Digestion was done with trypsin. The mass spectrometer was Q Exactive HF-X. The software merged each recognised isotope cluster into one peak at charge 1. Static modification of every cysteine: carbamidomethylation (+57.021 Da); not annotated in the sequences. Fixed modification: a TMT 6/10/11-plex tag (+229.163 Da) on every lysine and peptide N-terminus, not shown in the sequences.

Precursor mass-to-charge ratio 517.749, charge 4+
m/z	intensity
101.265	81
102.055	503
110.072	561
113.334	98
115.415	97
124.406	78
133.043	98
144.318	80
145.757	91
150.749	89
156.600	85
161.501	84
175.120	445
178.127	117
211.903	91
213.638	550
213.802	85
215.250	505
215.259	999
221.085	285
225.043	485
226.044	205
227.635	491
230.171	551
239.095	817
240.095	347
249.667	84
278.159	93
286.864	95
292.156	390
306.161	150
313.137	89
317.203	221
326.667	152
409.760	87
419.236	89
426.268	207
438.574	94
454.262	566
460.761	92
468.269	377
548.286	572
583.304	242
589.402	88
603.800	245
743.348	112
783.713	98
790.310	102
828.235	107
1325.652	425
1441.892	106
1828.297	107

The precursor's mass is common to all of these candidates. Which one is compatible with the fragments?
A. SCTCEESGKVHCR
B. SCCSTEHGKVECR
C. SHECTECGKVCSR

Answer: C

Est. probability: 0.99
Ion assignments: 175.120: y1, 468.269: y6^2, 548.286: y7^2, 1325.652: y9, 317.203: b1, 454.262: b2, 227.635: b2^2, 583.304: b3, 292.156: b3^2, 603.800: y8-H2O^2, 426.268: a2, 102.055: imm(E), 110.072: imm(H), 133.043: imm(C(cam)), 230.171: whole tag